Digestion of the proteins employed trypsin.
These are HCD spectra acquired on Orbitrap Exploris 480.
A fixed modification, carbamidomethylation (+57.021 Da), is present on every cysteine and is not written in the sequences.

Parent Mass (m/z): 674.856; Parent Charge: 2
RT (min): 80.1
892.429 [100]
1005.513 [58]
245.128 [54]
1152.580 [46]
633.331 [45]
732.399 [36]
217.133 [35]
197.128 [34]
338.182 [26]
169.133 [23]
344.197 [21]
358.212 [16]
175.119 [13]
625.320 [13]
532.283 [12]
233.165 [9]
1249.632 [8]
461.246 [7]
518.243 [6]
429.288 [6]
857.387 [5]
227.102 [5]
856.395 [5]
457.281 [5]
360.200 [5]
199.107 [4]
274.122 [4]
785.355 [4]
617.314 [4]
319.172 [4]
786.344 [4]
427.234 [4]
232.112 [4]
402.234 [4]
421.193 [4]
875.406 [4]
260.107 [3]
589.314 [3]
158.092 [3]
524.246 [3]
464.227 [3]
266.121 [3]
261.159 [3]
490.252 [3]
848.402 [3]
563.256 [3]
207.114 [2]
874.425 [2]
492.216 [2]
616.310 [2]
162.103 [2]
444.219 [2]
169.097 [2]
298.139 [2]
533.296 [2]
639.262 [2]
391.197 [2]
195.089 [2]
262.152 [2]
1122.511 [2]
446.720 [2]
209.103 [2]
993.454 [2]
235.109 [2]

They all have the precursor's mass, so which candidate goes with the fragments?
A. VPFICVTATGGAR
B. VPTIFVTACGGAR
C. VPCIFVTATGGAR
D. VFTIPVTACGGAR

A, i.e. VPFICVTATGGAR.

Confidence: near certain, 99%
Peaks accounted for:
| m/z | ion |
|---|---|
| 175.119 | y(1)+ |
| 360.200 | y(4)+ |
| 461.246 | y(5)+ |
| 532.283 | y(6)+ |
| 633.331 | y(7)+ |
| 732.399 | y(8)+ |
| 892.429 | y(9)+ |
| 446.720 | y(9)++ |
| 1005.513 | y(10)+ |
| 1152.580 | y(11)+ |
| 1249.632 | y(12)+ |
| 625.320 | y(12)++ |
| 197.128 | b(2)+ |
| 344.197 | b(3)+ |
| 457.281 | b(4)+ |
| 617.314 | b(5)+ |
| 158.092 | y(1)-NH3+ |
| 444.219 | y(5)-NH3+ |
| 616.310 | y(7)-NH3+ |
| 874.425 | y(9)-H2O+ |
| 875.406 | y(9)-NH3+ |
| 169.133 | a(2)+ |
| 429.288 | a(4)+ |
| 589.314 | a(5)+ |
| 217.133 | internal PF-CO |
| 232.112 | internal CV-CO |
| 233.165 | internal FI-CO |
| 245.128 | internal PF |
| 260.107 | internal CV |
| 261.159 | internal FI |
| 274.122 | internal IC |
| 358.212 | internal PFI |
| 421.193 | internal FIC |
| 518.243 | internal PFIC |